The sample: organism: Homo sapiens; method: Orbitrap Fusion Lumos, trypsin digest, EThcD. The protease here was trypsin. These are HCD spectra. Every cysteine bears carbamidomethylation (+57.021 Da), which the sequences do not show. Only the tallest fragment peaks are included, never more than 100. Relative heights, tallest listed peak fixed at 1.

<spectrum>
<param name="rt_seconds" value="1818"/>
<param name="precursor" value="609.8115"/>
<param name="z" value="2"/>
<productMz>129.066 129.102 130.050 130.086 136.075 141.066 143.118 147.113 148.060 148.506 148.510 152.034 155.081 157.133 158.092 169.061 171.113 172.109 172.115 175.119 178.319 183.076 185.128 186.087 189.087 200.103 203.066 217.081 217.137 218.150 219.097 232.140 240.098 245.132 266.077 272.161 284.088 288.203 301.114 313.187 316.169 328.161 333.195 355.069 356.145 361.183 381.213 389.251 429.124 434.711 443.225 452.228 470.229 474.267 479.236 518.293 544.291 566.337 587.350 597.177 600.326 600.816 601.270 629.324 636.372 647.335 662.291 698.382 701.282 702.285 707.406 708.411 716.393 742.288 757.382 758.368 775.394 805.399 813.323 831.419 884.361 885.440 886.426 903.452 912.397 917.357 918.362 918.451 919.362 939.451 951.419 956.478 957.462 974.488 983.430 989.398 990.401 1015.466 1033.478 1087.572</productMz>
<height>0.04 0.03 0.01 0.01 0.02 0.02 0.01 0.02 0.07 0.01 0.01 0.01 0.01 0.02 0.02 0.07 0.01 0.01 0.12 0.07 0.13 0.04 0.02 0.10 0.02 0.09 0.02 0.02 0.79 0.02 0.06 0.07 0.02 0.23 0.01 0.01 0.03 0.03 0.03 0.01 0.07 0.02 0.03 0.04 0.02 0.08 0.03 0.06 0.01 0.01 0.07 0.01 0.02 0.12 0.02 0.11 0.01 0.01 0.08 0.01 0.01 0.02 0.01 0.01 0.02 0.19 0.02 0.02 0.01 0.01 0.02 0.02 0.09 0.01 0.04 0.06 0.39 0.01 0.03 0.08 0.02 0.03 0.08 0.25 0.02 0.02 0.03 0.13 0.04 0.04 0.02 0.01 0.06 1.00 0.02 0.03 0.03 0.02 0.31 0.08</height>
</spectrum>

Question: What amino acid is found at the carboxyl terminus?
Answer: Arginine, R.

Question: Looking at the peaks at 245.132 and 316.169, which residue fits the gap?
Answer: They sit 71.037 apart, and that matches alanine (A) (residue mass 71.037).

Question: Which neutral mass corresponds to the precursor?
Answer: From (m/z − 1.00728) × 2 we get 1217.608 Da.

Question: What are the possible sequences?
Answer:
1. MIAQQEETIR, probability 99%

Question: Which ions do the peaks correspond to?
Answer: y8 = 974.49, a2 = 217.14, y6 = 775.39, y7 = 903.45, b2 = 245.13, y5 = 647.34, y4 = 518.29, int. AQ = 200.10, y7-NH3 = 886.43, y9 = 1087.57, y7-H2O++ = 443.23, y1 = 175.12, b3 = 316.17, y6-NH3 = 758.37, y3 = 389.25, y8-NH3 = 957.46, y6-H2O = 757.38, y7-H2O = 885.44, y2 = 288.20, int. AQQ = 328.16, int. IA = 185.13, y8-NH3++ = 479.24, y1-NH3 = 158.09, int. IA-CO = 157.13, y9++ = 544.29, y8-H2O = 956.48, y7++ = 452.23, int. IAQ = 313.19, y5-H2O = 629.32, int. AQ-CO = 172.11

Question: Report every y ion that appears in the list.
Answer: y1, y2, y3, y4, y5, y6, y7, y8 and y9.

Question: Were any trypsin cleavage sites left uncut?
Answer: Zero missed sites.